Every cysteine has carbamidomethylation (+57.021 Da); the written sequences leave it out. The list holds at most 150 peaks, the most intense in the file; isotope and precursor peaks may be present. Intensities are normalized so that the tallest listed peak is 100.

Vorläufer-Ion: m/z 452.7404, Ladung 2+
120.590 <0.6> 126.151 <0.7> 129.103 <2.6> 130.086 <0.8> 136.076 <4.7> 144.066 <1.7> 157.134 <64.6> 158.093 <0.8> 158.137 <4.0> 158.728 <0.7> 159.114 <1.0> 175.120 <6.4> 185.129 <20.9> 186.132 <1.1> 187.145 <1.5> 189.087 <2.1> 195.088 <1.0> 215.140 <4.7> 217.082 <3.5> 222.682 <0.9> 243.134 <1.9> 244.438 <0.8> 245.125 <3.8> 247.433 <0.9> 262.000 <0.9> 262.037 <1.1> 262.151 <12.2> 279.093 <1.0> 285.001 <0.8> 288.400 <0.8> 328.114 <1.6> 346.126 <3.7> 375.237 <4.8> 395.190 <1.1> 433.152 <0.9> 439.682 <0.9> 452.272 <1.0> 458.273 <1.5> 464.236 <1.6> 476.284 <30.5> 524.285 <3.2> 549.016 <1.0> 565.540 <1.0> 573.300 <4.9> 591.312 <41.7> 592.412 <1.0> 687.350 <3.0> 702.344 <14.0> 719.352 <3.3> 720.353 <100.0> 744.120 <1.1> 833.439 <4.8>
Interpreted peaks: a2 at 157.134, y1-NH3 at 158.093, a2 isotope at 158.137, y1 at 175.120, b2 at 185.129, b2 isotope at 186.132, internal TI-CO at 187.145, internal DT-CO at 189.087, internal TI at 215.140, internal DT at 217.082, internal LE at 243.134, y2-NH3 at 245.125, y2 at 262.151, internal EDT-H2O at 328.114, internal EDT at 346.126, y3 at 375.237, y4-H2O at 458.273, y4 at 476.284, y5-H2O at 573.300, y5 at 591.312, y6-H2O at 702.344, y6 at 720.353, y7 at 833.439
Putative IDs:
1) ALEDTISR | 99%
Modified residues: none
Precursor mass error: +0.1 ppm
Share of listed intensity explained: 89%
Bond coverage: 7 of 7
Neutral mass: 903.466 Da
Stretches of unproven order: none

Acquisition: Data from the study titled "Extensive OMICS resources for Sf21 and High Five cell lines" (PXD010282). Species in the dataset: Spodoptera frugiperda and Trichoplusia ni. Conditions of this sample: strain: High Five; material: cells; extract: tryptic peptides, high pH reversed-phase prefractionated; method: MaxQuant Andromeda peak list, HCD FTMS. The peptides result from digestion with trypsin. Fragments with a clear isotope pattern were recalculated as singly charged ions.